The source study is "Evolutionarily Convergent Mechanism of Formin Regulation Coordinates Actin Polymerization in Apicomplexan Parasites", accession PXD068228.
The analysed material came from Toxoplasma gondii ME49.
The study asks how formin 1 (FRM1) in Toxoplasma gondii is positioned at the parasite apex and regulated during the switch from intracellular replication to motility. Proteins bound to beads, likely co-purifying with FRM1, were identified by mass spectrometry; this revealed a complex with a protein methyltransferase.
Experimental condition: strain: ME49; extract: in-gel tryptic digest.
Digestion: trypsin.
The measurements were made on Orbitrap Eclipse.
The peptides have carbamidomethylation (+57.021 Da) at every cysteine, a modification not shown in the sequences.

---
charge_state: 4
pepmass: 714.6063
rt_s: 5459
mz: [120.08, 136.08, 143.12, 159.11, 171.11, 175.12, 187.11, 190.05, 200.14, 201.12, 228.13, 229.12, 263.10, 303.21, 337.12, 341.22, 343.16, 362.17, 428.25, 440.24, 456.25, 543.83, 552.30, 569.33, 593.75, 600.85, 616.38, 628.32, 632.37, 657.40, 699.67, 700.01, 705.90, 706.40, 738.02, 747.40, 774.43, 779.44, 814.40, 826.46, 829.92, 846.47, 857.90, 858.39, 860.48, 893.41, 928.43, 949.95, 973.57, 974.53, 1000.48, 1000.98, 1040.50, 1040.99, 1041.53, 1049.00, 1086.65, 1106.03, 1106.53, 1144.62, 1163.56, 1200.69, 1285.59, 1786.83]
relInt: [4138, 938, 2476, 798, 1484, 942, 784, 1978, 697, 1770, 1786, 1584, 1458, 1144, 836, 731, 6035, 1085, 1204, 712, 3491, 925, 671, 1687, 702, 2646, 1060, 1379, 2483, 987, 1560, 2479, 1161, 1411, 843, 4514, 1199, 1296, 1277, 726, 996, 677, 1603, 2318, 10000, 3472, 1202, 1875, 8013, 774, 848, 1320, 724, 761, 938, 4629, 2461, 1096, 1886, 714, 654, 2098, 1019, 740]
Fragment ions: 175.12 (y(1)), 440.24 (y(3)), 628.32 (y(5)), 814.40 (y(6)), 928.43 (y(7)), 1041.53 (y(8)), 1285.59 (y(10)), 857.90 (y(14) 2+), 893.41 (y(15) 2+), 949.95 (y(16) 2+), 1000.48 (y(17) 2+), 1049.00 (y(18) 2+), 699.67 (y(18) 3+), 1106.03 (y(19) 2+), 171.11 (b(2)), 1040.50 (y(18)-NH3 2+), 143.12 (a(2)), 362.17 (int(FDV)), 120.08 (Imm-F), 700.01 (y(18) 3+ 13C), 1000.98 (y(17) 2+ 13C), 1106.53 (y(19) 2+ 13C)
Candidates, best first:
#1 GLFDVINPTIAGDEKDELNWSTHQR | near certain
Modifications: none | Elemental formula: C125H191N35O42 | Theoretical neutral mass: 2854.3886 Da | Precursor error: +2.6 ppm | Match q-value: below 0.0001 | From protein: subtilisin (SUB2, A0A125YTZ4) | Location: 111-135 | Species: Toxoplasma gondii
Probable second peptide in the scan: DLNLLLDSLEKR, 2+, precursor 714.91. Ions: 229.12 (b(2)), 303.21 (y(2)), 343.16 (b(3)), 456.25 (b(4)), 569.33 (b(5)), 632.37 (y(5)), 747.40 (y(6)), 860.48 (y(7)), 973.57 (y(8)), 1086.65 (y(9)), 1200.69 (y(10))